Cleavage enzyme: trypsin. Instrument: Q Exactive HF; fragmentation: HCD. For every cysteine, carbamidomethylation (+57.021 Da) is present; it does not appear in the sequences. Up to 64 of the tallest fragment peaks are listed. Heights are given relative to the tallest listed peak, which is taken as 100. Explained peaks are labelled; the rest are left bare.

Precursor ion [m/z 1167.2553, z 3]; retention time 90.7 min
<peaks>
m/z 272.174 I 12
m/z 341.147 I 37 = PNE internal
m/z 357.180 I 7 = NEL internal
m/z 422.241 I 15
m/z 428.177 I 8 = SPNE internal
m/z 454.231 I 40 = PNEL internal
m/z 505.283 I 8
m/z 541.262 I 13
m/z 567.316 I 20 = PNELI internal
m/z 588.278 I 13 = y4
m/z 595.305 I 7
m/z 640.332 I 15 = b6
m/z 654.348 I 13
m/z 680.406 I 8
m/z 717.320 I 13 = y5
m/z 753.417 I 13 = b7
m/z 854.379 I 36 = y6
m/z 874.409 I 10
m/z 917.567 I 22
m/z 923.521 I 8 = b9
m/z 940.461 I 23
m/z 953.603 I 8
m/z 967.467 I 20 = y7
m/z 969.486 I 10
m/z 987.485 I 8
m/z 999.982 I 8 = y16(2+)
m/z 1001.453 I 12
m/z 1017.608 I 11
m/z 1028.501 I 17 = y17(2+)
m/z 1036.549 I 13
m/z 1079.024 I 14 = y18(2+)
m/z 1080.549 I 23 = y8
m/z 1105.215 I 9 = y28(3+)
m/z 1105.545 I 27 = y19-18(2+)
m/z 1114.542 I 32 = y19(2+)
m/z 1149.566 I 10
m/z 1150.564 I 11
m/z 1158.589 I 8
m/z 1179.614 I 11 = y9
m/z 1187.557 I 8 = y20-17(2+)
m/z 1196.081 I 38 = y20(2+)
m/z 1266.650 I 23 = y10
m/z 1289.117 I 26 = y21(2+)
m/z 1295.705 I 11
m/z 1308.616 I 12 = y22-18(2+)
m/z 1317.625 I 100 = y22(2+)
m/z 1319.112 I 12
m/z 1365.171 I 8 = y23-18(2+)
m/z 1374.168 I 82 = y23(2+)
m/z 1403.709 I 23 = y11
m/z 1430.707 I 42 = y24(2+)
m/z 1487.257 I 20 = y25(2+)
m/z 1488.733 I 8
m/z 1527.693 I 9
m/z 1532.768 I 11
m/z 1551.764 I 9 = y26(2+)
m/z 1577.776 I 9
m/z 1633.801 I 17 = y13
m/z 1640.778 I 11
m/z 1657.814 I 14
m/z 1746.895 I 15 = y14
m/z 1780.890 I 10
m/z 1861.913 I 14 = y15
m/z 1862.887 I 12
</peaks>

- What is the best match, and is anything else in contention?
  VSPNELILGWYATGHDITEHSVLIHEYYSR, probability 99%